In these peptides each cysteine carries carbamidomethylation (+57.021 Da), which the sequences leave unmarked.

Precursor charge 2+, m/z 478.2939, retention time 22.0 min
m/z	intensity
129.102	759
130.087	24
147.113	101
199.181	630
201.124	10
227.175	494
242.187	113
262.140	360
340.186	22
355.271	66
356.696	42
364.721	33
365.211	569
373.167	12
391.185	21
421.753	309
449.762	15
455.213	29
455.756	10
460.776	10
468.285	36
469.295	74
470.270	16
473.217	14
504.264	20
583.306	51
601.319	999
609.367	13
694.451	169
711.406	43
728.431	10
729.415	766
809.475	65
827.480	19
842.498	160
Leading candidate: ILKPLEDK
Conf.: 99%
Mods: none; Monoisotopic mass: 954.5750 Da; Mass error: -1.8 ppm; Explained intensity: 97%; Precursor neutral mass: 954.573 Da
Fragment annotation: y1 147.11 | y2 262.14 | y3 391.19 | y4 504.26 | y5 601.32 | y6 729.42 | y6^2 365.21 | y7 842.50 | y7^2 421.75 | b2 227.18 | b3 355.27 | b6 694.45 | b7 809.48 | y1-H2O 129.10 | y1-NH3 130.09 | y5-H2O 583.31 | y6-H2O 711.41 | y6-NH3^2 356.70 | a2 199.18 | p-H2O^2 469.30 | int(LK) 242.19 | int(PLE) 340.19 | int(PLED) 455.21 | int(KPLE) 468.29

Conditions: Sample conditions: run type: standard. MS2 fragmentation method: HCD. The sample consists of synthetic peptides.